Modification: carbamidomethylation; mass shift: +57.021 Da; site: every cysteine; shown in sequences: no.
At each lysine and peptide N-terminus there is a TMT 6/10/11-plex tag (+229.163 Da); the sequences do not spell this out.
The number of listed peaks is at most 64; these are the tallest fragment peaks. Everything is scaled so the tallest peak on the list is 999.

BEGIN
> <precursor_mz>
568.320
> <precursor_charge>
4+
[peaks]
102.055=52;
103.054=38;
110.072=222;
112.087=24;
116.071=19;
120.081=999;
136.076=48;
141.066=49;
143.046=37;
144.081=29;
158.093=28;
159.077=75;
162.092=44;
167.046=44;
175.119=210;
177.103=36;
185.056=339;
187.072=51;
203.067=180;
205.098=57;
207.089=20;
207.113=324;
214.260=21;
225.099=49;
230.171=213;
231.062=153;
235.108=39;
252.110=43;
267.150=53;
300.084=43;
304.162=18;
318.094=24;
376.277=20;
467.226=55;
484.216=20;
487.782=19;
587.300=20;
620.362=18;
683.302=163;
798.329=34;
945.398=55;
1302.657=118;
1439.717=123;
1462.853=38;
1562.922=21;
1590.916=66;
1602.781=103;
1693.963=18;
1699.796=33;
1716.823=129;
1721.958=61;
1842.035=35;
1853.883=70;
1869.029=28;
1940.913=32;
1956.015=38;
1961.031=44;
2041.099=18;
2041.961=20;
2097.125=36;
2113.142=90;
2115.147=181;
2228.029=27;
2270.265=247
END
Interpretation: KEEEMKQMFVQR, firm, 99%
PTMs: only the fixed ones
Share of listed intensity explained: 36%
Cleavages seen: 6 of 11
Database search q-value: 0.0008
From protein: Septin-10 (SEPTIN10, Q9P0V9)
Location: 362-373
Species: Homo sapiens
Measured neutral mass: 2269.251 Da
Residues the ladder does not order: K1-E4, M5-K6, V10-Q11
Peak assignments: 102.06 immonium E, 112.09 immonium R-17, 120.08 immonium F, 158.09 y1-17, 175.12 y1, 230.17 intact tag, 487.78 b4^2, 1462.85 b6, 1562.92 a7, 1590.92 b7, 1693.96 a8, 1721.96 b8, 1869.03 b9, 2270.27 p

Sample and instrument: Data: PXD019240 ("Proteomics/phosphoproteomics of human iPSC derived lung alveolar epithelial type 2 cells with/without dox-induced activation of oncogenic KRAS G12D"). Material from Homo sapiens was analysed. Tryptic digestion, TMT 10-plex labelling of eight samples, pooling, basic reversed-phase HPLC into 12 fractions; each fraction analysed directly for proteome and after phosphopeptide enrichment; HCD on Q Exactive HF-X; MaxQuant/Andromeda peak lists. Recorded for this sample: strain: iPSC line with NKX2-1 GFP and SFTPC tdTomato reporters; material: iPSC-derived alveolar epithelial type 2 cells; genotype: doxycycline-inducible KRAS G12D in AAVS1; extract: whole proteome; tmt mix: doxycycline vs vehicle. Proteolytic enzyme: trypsin. Instrument: Q Exactive HF-X. Peaks come from MaxQuant's processed lists, in which most multiply charged fragments are given as 1+.